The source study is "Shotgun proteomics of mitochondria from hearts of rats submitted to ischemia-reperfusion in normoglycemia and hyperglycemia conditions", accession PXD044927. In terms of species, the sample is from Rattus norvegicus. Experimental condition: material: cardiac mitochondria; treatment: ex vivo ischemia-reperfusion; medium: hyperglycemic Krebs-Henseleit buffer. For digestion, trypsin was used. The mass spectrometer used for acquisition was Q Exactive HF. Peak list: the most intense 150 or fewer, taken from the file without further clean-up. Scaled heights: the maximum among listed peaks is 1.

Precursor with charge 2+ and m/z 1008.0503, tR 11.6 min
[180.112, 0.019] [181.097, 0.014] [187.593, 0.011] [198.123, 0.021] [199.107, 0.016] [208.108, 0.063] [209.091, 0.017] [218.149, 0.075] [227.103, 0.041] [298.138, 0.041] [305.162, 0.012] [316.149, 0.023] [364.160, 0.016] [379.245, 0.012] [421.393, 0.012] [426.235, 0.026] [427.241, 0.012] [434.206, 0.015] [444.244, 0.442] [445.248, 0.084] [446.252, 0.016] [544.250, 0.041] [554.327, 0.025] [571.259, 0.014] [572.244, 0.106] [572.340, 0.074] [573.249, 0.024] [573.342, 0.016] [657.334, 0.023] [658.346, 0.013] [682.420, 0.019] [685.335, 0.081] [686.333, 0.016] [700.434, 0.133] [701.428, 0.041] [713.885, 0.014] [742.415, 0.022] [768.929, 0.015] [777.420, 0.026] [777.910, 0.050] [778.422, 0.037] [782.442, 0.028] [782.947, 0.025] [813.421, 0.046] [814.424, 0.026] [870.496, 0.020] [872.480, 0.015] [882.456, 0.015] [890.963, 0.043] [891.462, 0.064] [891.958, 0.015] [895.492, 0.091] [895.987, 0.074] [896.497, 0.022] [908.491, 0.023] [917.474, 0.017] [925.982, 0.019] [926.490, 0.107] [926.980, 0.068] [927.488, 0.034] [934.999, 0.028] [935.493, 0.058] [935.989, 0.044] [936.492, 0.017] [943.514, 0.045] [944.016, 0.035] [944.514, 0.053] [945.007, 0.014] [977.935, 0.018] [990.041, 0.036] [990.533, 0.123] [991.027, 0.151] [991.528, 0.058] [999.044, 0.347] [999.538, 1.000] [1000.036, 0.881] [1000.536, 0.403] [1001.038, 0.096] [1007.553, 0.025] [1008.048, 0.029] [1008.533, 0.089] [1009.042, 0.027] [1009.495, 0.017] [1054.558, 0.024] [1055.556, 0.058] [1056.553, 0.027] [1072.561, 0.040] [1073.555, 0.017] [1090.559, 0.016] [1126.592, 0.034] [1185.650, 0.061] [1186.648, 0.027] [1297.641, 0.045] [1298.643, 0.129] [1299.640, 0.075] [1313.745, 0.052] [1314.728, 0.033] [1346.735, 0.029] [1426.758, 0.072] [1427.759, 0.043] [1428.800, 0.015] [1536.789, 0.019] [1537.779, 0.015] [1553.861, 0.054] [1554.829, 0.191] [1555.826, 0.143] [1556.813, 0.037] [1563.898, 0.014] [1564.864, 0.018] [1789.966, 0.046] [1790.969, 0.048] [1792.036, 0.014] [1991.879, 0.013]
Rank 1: QPPEHLKLEAGDKKPEAK (confidence 0.99)
PTMs: none | Chemical formula: C89H147N25O28 | Bonds covered: 11 of 17 | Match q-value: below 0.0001 | From protein: NADH dehydrogenase [ubiquinone] iron-sulfur protein 3, mitochondrial (Ndufs3, D3ZG43) | Protein positions: 328-345 | Protein's organism: Rattus norvegicus | Neutral mass: 2014.086 Da
Peaks accounted for: 198.12 a2, 199.11 int. PE-CO, 208.11 b2-H2O, 209.09 b2-NH3, 218.15 y2, 227.10 int. PE, 298.14 int. PEA, 305.16 b3-H2O, 364.16 int. PEH, 379.25 int. HLK, 426.24 y4-H2O, 427.24 y4-H2O isotope, 434.21 b4-H2O, 444.24 y4, 445.25 y4 isotope, 446.25 y4 2nd isotope, 554.33 y5-H2O, 571.26 b5-H2O, 572.24 b5-NH3, 572.34 y5, 573.25 b5-NH3 isotope, 573.34 y5 isotope, 658.35 b12++, 682.42 y6-H2O, 685.34 b6-NH3, 686.33 b6-NH3 isotope, 700.43 y6, 777.42 b14-H2O++, 777.91 b14-NH3++, 782.44 y14++, 782.95 y14++ isotope, 813.42 b7-NH3, 814.42 b7-NH3 isotope, 872.48 y8, 890.96 b16-NH3++, 891.46 b16-NH3++ isotope, 891.96 b16-NH3++ 2nd isotope, 895.49 y16++, 895.99 y16++ isotope, 896.50 y16++ 2nd isotope, 925.98 b17-H2O++, 926.49 y9-NH3, 927.49 y9-NH3 isotope, 935.00 b17++, 935.49 y17-NH3++, 935.99 y17-NH3++ isotope, 936.49 y17-NH3++ 2nd isotope, 943.51 y9, 944.51 y9 isotope, 999.04 p-H2O++, 999.54 p-NH3++, 1000.04 p-NH3++ isotope, 1000.54 p-NH3++ 2nd isotope, 1001.04 p-NH3++ 3rd isotope, 1008.05 p++, 1054.56 b9-H2O, 1055.56 b9-NH3, 1056.55 b9-NH3 isotope, 1072.56 b9, 1073.56 b9 isotope, 1126.59 b10-NH3, 1185.65 y11, 1186.65 y11 isotope, 1297.64 b12-H2O, 1298.64 b12-NH3, 1299.64 b12-NH3 isotope, 1313.75 y12, 1426.76 b13-NH3, 1427.76 b13-NH3 isotope, 1553.86 b14-H2O, 1554.83 b14-NH3, 1555.83 b14-NH3 isotope, 1563.90 y14, 1789.97 y16, 1790.97 y16 isotope